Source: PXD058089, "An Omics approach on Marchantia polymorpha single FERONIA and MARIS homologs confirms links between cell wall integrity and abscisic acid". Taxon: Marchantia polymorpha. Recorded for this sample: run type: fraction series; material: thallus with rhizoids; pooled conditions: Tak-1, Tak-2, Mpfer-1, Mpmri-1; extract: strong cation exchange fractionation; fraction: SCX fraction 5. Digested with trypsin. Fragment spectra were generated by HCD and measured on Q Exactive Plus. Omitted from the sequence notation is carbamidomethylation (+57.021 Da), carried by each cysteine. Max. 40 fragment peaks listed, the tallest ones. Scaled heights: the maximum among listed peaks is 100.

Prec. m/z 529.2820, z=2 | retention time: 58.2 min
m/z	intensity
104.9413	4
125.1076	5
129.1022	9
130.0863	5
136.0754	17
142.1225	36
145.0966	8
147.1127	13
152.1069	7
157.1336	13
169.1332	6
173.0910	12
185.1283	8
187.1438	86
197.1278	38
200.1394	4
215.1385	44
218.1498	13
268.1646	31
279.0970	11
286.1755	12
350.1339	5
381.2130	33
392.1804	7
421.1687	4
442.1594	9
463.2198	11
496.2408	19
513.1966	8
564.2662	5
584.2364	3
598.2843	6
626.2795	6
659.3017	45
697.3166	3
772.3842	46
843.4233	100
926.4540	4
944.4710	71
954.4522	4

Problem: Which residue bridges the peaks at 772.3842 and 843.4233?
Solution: Gap of 71.0391 observed, consistent with residue mass 71.0371 for alanine (A).

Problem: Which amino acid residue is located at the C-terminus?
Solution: That is lysine (K).

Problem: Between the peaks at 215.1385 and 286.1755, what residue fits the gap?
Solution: Measured gap 71.0370 versus residue mass 71.0371: a match to alanine (A).

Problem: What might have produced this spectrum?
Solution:
1. ITALYDYAK (near certain, 99%)

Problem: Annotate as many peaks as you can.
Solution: y_7+ 843.4233 | a_2+ 187.1438 | y_8+ 944.4710 | y_6+ 772.3842 | y_5+ 659.3017 | b_2+ 215.1385 | b_2-H2O+ 197.1278 | y_3+ 381.2130 | b_3-H2O+ 268.1646 | y_4+ 496.2408 | imm. Y 136.0754 | y_2+ 218.1498 | y_1+ 147.1127 | AL-CO internal 157.1336 | TA internal 173.0910 | b_3+ 286.1755 | ALYD internal 463.2198 | YD internal 279.0970 | y_1-H2O+ 129.1022 | YDY internal 442.1594 | TA-CO internal 145.0966 | YDYA internal 513.1966 | AL internal 185.1283 | LYD internal 392.1804 | DYA internal 350.1339 | y_1-NH3+ 130.0863 | y_2-H2O+ 200.1394 | y_8-H2O+ 926.4540

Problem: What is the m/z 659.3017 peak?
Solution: m/z 659.3017 is due to y_5+, that is, the last 5 residues (YDYAK), charge 1+.

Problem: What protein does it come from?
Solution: Prolyl endopeptidase (Mp_7g08530, A0AAF6BXG0), residues 177 to 185; it is shared, with other genes numbering 1.